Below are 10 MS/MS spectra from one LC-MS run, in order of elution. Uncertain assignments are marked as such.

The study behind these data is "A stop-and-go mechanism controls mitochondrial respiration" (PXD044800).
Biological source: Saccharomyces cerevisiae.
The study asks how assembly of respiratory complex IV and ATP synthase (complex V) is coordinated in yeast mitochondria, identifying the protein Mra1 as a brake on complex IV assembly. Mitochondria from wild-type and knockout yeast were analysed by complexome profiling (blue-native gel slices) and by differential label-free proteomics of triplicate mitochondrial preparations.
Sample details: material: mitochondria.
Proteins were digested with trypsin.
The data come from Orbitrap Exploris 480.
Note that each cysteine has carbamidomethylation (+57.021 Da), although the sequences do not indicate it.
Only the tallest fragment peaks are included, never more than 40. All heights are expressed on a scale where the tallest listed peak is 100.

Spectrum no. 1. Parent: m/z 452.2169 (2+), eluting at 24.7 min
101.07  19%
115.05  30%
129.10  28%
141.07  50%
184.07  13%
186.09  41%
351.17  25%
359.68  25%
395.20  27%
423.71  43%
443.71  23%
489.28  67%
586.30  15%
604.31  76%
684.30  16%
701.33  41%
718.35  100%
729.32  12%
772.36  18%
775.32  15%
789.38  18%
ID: NANLN(deam)NSR (0.60) or NANLNN(deam)SR (0.30)
The fragments leave the site open.
Neutral mass: 902.419 Da
Annotation, assuming the first:
718.35  y6
604.31  y5
701.33  y6-NH3
186.09  b2
395.20  y7 2+
359.68  y6 2+
351.17  y6-NH3 2+
443.71  precursor-NH3 2+
789.38  y7
772.36  y7-NH3
586.30  y5-H2O
729.32  b7

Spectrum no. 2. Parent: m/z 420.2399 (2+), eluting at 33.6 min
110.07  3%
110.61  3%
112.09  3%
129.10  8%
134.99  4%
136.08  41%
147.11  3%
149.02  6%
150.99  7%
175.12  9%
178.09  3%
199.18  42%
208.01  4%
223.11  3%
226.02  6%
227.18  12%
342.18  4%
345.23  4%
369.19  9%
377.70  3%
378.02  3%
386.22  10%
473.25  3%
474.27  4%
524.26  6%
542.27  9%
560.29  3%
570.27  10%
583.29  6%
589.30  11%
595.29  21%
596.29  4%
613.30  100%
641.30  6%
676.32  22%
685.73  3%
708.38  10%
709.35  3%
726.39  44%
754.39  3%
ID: ILAS(-h2o)SPNR (0.85) or ILASS(-h2o)PNR (0.05)
The fragments leave the site open.
Calculated mass: 838.4661 Da
Bonds covered: 6 of 7
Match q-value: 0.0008
Neutral mass: 838.465 Da
Order taken from the database: P6-N7
Annotation, assuming the first:
613.30  y6
726.39  y7
199.18  a2
595.29  y6-H2O
227.18  b2
386.22  y3
708.38  y7-H2O
175.12  y1
542.27  y5
369.19  y3-NH3
524.26  y5-H2O
596.29  y6-NH3
709.35  y7-NH3
473.25  y4
112.09  Imm-R-NH3

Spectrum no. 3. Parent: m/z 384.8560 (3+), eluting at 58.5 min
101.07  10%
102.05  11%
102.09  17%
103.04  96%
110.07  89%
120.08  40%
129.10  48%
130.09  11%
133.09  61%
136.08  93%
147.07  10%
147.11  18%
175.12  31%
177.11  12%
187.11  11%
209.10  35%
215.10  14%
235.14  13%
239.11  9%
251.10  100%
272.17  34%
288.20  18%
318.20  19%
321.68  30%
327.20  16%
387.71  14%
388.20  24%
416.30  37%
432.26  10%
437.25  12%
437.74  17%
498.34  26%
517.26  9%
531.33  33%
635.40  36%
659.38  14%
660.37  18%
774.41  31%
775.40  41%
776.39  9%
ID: DYVDQ(deam)DLRK (0.98)
Calculated mass: 1151.5459 Da
Bonds covered: 6 of 8
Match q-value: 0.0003
Neutral mass: 1151.546 Da
Order taken from the database: D1-Y2, L7-R8
Annotation:
251.10  a2
136.08  Imm-Y
129.10  y1-H2O
775.40  y6
416.30  y3
531.33  y4
321.68  y5-H2O 2+
388.20  y6 2+
147.11  y1
660.37  y5
437.74  y7 2+
130.09  y1-NH3

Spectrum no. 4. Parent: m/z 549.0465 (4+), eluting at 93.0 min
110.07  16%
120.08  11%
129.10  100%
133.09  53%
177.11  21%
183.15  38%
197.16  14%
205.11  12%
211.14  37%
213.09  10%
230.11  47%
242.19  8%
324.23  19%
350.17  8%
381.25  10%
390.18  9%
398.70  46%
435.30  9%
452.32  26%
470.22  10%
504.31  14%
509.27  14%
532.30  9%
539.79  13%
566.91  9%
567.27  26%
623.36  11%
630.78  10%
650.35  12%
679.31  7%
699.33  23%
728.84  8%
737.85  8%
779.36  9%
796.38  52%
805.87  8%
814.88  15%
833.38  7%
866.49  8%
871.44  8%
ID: KIPLLGPTLED(-h2o)HTPPEDKPN (0.15) or KIPLLGPTLEDHT(-h2o)PPEDKPN (0.10) or KIPLLGPTLE(-h2o)DHTPPEDKPN (0.10) or another sequence or form (0.65)
The fragments leave the site open.
Neutral mass: 2192.157 Da
Annotation, assuming the first:
796.38  y7
230.11  y2
398.70  y7 2+
183.15  internal IP-CO
211.14  internal IP
567.27  internal PPEDK
452.32  b4
699.33  y6
324.23  internal IPL
110.07  Imm-H
814.88  y15 2+
470.22  internal PEDK
381.25  internal PLLG
213.09  y2-NH3
630.78  y11 2+
435.30  b4-NH3
390.18  y7-NH3 2+
779.36  y7-NH3
350.17  y6 2+
728.84  y13-H2O 2+
242.19  b2
805.87  y15-H2O 2+
737.85  y13 2+

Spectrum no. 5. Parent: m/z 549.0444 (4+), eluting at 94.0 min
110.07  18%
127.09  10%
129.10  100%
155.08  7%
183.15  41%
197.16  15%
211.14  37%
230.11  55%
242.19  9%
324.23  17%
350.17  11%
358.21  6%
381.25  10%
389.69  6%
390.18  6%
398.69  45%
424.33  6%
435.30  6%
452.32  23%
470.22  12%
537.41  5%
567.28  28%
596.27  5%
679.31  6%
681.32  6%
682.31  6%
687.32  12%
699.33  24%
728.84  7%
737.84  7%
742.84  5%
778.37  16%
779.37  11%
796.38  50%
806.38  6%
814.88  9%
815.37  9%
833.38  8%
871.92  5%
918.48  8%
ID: KIPLLGPTLED(-h2o)HTPPEDKPN (0.15) or KIPLLGPTLEDHT(-h2o)PPEDKPN (0.10) or KIPLLGPTLE(-h2o)DHTPPEDKPN (0.10) or another sequence or form (0.65)
The fragments leave the site open.
Neutral mass: 2192.148 Da
Annotation, assuming the first:
230.11  y2
796.38  y7
398.69  y7 2+
183.15  internal IP-CO
211.14  internal IP
567.28  internal PPEDK
699.33  y6
452.32  b4
110.07  Imm-H
324.23  internal IPL
778.37  y7-H2O
470.22  internal PEDK
687.32  y12 2+
350.17  y6 2+
127.09  internal GP-CO
381.25  internal PLLG
242.19  b2
814.88  y15 2+
918.48  b17 2+
155.08  internal GP
728.84  y13-H2O 2+
737.84  y13 2+
424.33  a4
681.32  y6-H2O
682.31  y6-NH3
358.21  y3
806.38  y15-NH3 2+
435.30  b4-NH3
389.69  y7-H2O 2+
390.18  y7-NH3 2+

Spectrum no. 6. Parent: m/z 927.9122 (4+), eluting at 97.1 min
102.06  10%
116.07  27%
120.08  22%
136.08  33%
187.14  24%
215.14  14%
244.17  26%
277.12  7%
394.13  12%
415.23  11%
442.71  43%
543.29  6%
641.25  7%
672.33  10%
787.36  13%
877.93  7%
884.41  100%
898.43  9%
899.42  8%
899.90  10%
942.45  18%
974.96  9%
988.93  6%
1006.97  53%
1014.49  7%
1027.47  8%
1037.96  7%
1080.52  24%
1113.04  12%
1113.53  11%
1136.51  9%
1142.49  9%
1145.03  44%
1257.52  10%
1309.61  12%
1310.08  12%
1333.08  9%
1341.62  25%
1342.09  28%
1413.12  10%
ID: TLVGVSHTNEEVRNM(ox)AEEFEYDDE(me)PDEQGNPK (0.35) or another sequence or form (0.65)
Neutral mass: 3707.620 Da
Annotation:
884.41  y8
1006.97  b18 2+
1145.03  b20 2+
442.71  y8 2+
136.08  Imm-Y
244.17  y2
187.14  a2
1080.52  b19 2+
120.08  Imm-F
942.45  b17 2+
215.14  b2
787.36  y7
394.13  internal YDD
415.23  y4
102.06  Imm-E
1257.52  y11
1413.12  b24 2+
672.33  y6
1333.08  b23-NH3 2+
1142.49  y10
1136.51  b20-NH3 2+
1027.47  y9
641.25  internal PDEQGN
877.93  b16 2+
277.12  internal EF
543.29  y5

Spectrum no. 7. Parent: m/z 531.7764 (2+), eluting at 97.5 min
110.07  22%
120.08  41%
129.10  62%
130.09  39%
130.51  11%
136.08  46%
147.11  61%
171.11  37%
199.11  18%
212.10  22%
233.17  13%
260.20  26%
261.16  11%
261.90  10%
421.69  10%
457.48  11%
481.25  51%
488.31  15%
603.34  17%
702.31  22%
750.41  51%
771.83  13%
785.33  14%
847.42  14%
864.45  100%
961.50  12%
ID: no confident match
Neutral mass: 1061.538 Da

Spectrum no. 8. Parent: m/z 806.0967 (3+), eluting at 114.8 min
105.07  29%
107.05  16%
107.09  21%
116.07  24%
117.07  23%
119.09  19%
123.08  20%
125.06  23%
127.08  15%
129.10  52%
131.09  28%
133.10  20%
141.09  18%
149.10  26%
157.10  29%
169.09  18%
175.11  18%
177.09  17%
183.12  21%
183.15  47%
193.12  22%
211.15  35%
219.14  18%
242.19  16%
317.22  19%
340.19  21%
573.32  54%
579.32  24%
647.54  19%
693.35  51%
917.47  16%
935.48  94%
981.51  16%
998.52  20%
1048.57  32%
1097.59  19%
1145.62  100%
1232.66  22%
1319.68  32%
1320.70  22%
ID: LKNAVQNE(me)SVSSPIELNFDAVK (0.35) or another sequence or form (0.65)
Neutral mass: 2415.268 Da
Annotation:
1145.62  y10
935.48  y8
573.32  y10 2+
129.10  y1-H2O
693.35  y6
183.15  internal PI-CO
211.15  internal PI
1319.68  y12
1048.57  y9
579.32  y5
1232.66  y11
340.19  internal PIE
998.52  b9
1097.59  b10
317.22  y3
981.51  b9-NH3
242.19  b2
917.47  y8-H2O

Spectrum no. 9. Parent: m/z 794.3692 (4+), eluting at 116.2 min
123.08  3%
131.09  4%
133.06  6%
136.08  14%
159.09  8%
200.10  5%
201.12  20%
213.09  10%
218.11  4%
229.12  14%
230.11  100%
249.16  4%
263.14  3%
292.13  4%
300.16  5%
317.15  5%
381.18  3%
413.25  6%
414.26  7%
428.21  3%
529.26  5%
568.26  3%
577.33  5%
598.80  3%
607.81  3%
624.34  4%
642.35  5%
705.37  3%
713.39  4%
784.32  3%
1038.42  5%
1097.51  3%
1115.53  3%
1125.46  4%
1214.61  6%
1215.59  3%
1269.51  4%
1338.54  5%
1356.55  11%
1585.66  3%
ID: DIAQTLANSSNVVYLPSQHSGGGNSESSGSPN (0.90)
Calculated mass: 3173.4497 Da
Bonds covered: 12 of 31
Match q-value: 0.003
Neutral mass: 3173.448 Da
Order taken from the database: D1-I2, N8-N11, V13-L15, P16-G29
Annotation:
230.11  y2
201.12  a2
229.12  b2
136.08  Imm-Y
213.09  y2-NH3
1214.61  b12
133.06  y1
317.15  y3
200.10  internal AQ
529.26  b5
300.16  b3
642.35  b6
713.39  b7
624.34  b6-H2O
263.14  internal VY
1115.53  b11
1585.66  y17
784.32  y17-H2O 2+
1097.51  b11-H2O
428.21  b4

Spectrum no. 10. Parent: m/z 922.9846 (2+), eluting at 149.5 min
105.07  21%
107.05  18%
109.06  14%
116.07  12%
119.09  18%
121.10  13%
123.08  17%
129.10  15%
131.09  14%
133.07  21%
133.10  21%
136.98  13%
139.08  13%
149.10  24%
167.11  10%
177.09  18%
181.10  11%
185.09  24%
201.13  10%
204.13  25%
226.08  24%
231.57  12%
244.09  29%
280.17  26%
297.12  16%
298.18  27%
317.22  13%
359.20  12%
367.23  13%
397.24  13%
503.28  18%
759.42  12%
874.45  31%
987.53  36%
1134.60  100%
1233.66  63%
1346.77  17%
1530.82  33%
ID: ENAPSIVFIDE(me)IDAIGK (0.80) or another sequence or form (0.20)
Neutral mass: 1843.955 Da
Annotation:
1134.60  y10
1233.66  y11
987.53  y9
1530.82  y14
874.45  y8
244.09  b2
298.18  internal PSI
280.17  internal PSI-H2O
204.13  y2
226.08  b2-H2O
185.09  internal PS
503.28  y5
1346.77  y12
297.12  b3-H2O
129.10  y1-H2O
317.22  y3
759.42  y7